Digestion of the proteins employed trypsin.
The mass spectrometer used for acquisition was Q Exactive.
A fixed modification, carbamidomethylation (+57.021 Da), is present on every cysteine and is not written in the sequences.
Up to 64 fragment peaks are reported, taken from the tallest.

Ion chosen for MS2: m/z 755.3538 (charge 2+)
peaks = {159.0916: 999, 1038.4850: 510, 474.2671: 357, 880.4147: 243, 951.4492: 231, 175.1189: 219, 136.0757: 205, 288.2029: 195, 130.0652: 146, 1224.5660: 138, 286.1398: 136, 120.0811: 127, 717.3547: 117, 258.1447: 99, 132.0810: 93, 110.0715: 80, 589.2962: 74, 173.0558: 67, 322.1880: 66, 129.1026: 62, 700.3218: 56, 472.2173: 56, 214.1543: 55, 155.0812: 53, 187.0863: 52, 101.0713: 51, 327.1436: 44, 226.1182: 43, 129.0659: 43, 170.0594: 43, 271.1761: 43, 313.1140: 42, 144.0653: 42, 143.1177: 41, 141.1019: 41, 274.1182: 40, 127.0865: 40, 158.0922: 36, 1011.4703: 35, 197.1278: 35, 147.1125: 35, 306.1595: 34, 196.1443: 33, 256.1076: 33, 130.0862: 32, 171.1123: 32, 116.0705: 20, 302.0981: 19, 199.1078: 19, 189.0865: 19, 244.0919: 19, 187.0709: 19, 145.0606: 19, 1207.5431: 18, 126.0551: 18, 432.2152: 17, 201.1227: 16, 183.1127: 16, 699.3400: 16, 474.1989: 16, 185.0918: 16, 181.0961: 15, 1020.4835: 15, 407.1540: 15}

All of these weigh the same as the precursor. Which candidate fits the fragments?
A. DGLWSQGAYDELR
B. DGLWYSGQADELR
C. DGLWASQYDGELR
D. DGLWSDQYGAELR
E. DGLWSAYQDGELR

It is E, DGLWSAYQDGELR. Matched b and y fragment ions: 8 for A, 7 for B, 10 for C, 8 for D and 12 for E.

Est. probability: 0.99
Assigned peaks: 175.1189 y1+; 288.2029 y2+; 474.2671 y4+; 589.2962 y5+; 717.3547 y6+; 880.4147 y7+; 951.4492 y8+; 1038.4850 y9+; 1224.5660 y10+; 173.0558 b2+; 286.1398 b3+; 472.2173 b4+; 158.0922 y1-NH3+; 271.1761 y2-NH3+; 699.3400 y6-H2O+; 700.3218 y6-NH3+; 1020.4835 y9-H2O+; 1207.5431 y10-NH3+; 145.0606 a2+; 258.1447 a3+; 143.1177 internal-GL-CO; 171.1123 internal-GL; 187.0709 internal-GE; 244.0919 internal-QD; 256.1076 internal-WS-H2O; 274.1182 internal-WS; 302.0981 internal-DGE; 407.1540 internal-YQD; 101.0713 imm Q; 136.0757 imm Y; 159.0916 imm W